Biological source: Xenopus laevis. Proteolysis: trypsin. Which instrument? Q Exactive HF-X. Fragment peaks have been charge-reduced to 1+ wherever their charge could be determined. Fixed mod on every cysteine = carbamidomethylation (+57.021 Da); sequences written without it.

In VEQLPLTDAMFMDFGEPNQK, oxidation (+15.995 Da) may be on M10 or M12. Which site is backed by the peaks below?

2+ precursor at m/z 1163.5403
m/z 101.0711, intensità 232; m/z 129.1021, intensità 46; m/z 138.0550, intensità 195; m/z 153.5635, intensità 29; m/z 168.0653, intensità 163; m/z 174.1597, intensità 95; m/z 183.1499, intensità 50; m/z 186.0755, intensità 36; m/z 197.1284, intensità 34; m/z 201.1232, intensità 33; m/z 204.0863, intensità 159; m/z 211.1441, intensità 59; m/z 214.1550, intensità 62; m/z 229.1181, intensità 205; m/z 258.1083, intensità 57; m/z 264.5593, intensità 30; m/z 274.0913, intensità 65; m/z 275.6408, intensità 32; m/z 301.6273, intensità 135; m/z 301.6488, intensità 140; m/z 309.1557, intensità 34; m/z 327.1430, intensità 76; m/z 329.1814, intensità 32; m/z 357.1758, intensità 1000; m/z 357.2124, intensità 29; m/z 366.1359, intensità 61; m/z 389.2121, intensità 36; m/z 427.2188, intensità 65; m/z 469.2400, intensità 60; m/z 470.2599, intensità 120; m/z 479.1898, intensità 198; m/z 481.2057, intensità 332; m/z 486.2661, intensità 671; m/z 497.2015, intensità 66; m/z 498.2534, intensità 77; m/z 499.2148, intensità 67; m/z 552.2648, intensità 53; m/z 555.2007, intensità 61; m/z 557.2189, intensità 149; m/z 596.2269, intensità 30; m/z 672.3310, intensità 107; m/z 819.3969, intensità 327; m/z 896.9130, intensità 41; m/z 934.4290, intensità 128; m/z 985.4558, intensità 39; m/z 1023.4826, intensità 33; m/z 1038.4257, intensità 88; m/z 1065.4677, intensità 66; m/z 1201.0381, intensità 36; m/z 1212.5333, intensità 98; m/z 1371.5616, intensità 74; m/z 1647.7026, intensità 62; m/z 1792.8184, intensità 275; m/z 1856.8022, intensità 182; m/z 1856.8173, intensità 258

So it is M10: VEQLPLTDAM(ox)FMDFGEPNQK. On the basis of y9 at 1065.4677 and y10 at 1212.5333, the site that fits is M10, not M12.

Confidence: 99%
Fragment ions:
389.2121  y3 +NQK
486.2661  y4 +P
672.3310  y6 +GE
819.3969  y7 +F
934.4290  y8 +D
1065.4677  y9 +M
1212.5333  y10 +F
1856.8173  y16
985.4558  y17(2+) +L
229.1181  b2 +VE
357.1758  b3 +Q
470.2599  b4 +L
129.1021  y1-H2O
469.2400  y4-NH3
1792.8184  y16-CH4SO
201.1232  a2
329.1814  a3
183.1499  int LP-CO
211.1441  int LP
258.1083  int EQ
427.2188  int PLTD
498.2534  int PLTDA
101.0711  Q immonium